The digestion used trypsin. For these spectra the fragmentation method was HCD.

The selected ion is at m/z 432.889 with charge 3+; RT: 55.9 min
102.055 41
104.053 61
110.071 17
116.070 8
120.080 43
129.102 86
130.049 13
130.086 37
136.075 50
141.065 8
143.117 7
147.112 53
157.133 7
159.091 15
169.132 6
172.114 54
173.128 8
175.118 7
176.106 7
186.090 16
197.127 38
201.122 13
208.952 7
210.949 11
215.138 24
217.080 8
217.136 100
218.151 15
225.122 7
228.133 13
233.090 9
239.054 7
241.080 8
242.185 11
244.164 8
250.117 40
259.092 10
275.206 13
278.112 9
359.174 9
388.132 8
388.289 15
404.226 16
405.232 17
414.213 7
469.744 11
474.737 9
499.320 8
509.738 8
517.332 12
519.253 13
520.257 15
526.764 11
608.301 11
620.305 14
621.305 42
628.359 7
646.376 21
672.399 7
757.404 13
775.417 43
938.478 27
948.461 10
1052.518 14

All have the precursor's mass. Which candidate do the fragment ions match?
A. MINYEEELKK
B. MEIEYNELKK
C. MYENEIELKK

Candidate A.

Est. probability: 99%
Marked peaks: 102.055: immonium E, 104.053: immonium M, 129.102: y1-H2O, 130.086: y1-NH3, 136.075: immonium Y, 147.112: y1, 217.136: a2, 275.206: y2, 359.174: b3, 388.132: int. EEE, 388.289: y3, 469.744: y7²⁺, 499.320: y4-H2O, 517.332: y4, 526.764: y8²⁺, 628.359: y5-H2O, 646.376: y5, 757.404: y6-H2O, 775.417: y6, 938.478: y7, 1052.518: y8